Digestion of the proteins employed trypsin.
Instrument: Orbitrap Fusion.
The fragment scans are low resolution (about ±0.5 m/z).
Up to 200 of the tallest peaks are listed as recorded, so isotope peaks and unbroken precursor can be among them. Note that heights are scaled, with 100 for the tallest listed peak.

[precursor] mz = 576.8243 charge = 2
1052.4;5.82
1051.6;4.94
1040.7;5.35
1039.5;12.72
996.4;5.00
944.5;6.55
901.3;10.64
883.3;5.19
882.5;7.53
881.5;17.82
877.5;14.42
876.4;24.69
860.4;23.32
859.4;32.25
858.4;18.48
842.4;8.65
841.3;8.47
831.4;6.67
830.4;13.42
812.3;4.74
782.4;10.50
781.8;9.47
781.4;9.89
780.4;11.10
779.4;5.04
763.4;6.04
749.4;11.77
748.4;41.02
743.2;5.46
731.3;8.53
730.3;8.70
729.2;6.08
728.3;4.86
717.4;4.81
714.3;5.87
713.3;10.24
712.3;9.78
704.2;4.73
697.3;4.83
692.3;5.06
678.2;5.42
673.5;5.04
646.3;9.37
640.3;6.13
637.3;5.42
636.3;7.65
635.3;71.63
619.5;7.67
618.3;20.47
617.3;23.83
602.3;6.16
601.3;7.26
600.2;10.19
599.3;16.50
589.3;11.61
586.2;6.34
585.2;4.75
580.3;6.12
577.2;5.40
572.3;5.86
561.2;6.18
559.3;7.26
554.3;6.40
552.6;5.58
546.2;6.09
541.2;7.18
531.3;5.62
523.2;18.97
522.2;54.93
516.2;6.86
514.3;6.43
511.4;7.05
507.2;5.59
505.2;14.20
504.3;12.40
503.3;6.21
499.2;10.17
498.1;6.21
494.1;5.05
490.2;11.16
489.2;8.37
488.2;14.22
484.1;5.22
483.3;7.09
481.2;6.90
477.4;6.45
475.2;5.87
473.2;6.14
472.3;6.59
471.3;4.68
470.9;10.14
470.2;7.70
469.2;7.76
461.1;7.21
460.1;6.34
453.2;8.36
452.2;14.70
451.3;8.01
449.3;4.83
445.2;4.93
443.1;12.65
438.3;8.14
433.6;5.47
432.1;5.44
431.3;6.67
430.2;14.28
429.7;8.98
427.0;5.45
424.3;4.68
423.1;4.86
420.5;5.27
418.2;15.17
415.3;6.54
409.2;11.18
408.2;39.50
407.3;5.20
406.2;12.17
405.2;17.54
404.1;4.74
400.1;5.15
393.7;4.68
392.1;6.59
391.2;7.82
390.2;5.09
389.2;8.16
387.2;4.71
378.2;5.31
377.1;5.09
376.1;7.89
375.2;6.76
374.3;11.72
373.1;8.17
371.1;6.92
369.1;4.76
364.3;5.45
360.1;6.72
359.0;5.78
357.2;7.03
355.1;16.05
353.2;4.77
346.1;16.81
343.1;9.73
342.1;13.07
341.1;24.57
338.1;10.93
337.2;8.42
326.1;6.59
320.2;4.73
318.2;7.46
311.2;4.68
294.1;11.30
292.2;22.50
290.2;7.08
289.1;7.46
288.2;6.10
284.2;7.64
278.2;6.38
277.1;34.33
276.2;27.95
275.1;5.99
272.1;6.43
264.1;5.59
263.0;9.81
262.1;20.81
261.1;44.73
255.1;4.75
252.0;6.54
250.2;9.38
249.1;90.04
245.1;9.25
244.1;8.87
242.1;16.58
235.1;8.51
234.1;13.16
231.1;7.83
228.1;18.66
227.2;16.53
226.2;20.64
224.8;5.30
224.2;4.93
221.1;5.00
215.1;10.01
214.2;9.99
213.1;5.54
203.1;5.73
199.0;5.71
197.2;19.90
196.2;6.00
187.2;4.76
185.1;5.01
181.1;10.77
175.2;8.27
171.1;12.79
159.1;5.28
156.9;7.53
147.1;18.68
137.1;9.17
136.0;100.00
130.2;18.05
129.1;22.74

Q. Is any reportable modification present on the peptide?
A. No, nothing to report.

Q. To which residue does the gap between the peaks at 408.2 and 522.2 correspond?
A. With a residue mass of 114.0, asparagine (N) matches the gap of 114.0.

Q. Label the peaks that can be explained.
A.
147.1: y1+ +K
261.1: y2+ +N
408.2: y3+ +F
522.2: y4+ +N
635.3: y5+ +L
748.4: y6+ +I
876.4: y7+ +Q
1039.5: y8+ +Y
277.1: b2+ +LY
405.2: b3+ +Q
129.1: y1-H2O+
244.1: y2-NH3+
505.2: y4-NH3+
859.4: y7-NH3+
387.2: b3-H2O+
249.1: a2+
136.0: Imm-Y
409.2: y3+ iso1
523.2: y4+ iso1
636.3: y5+ iso1
749.4: y6+ iso1
877.5: y7+ iso1
1040.7: y8+ iso1

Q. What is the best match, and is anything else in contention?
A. LYQILNFNK, probability 99%